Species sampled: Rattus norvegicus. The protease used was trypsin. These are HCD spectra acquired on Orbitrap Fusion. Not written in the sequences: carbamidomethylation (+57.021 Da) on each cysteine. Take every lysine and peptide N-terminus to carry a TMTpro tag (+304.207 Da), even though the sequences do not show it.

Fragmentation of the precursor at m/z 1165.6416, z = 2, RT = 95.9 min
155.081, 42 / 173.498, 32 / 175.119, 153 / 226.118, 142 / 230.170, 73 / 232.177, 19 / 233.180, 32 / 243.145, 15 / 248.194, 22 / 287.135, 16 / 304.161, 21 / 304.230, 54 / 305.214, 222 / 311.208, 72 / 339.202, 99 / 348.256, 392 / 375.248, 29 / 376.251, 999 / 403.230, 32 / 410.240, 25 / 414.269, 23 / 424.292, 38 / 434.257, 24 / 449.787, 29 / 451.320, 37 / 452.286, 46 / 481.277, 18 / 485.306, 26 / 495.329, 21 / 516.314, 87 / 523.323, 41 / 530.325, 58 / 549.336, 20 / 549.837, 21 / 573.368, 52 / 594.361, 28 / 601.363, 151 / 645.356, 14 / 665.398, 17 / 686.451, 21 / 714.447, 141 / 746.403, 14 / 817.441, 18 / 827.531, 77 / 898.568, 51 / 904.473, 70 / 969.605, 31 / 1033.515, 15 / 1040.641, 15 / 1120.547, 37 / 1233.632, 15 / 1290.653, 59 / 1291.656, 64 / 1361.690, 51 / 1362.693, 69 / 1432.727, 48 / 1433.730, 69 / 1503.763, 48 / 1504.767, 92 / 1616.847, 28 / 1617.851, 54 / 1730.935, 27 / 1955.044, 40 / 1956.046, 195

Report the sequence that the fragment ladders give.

The precursor m/z of 1165.6416 at charge 2+ translates to a neutral mass of 2329.269 Da.

y fragments, read from the C-terminus, starting with one water and one proton (19.018):
y1 175.119: +156.101 = R
y2 304.161: +129.042 = E
y3 403.230: +99.069 = V
y4 516.314: +113.084 = L/I
y5 645.356: +129.042 = E
y6 746.403: +101.047 = T
y7 817.441: +71.038 = A
y8 904.473: +87.032 = S
y9 1033.515: +129.042 = E
y10 1120.547: +87.032 = S
y11 1233.632: +113.085 = L/I
y12 1290.653: +57.021 = G
y13 1361.690: +71.037 = A
y14 1432.727: +71.037 = A
y15 1503.763: +71.036 = A
y16 1616.847: +113.084 = L/I
y(n) 1955.044: +338.197 = a gap (residues unknown)
Gap from the last y ion to MH+: 375.23 = A with the terminal +304.21

b series, read from the N-terminus, beginning at a proton (1.007):
b1 376.251: +375.244 = A with the terminal +304.21
b3 530.325: +154.074 = possibly G + P (order not shown)
b4 601.363: +71.038 = A
b5 714.447: +113.084 = L/I
b6 827.531: +113.084 = L/I
b7 898.568: +71.037 = A
b8 969.605: +71.037 = A
b9 1040.641: +71.036 = A

So far the sequence reads A<154.074>ALLAAAGLSESATELVER, with masses in place of the unread parts. Mass does not tell L from I, so L stands for either.

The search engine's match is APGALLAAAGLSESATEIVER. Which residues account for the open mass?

154.074: PG, 154.074 by calculation
Peptide mass: 2329.281 Da (calculated).

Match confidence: very strong
What each peak is: 155.081: internal-PG, 175.119: y1, 226.118: internal-PGA, 287.135: y2-NH3, 304.161: y2, 305.214: intact tag, 339.202: internal-PGAL, 348.256: a1, 376.251: b1, 403.230: y3, 452.286: internal-PGALL, 516.314: y4, 523.323: internal-PGALLA, 530.325: b3, 573.368: a4, 601.363: b4, 645.356: y5, 686.451: a5, 714.447: b5, 746.403: y6, 817.441: y7, 827.531: b6, 898.568: b7, 904.473: y8, 969.605: b8, 1033.515: y9, 1040.641: b9, 1120.547: y10, 1233.632: y11, 1290.653: y12, 1291.656: y12 iso1, 1361.690: y13, 1362.693: y13 iso1, 1432.727: y14, 1433.730: y14 iso1, 1503.763: y15, 1616.847: y16, 1617.851: y16 iso1, 1955.044: y20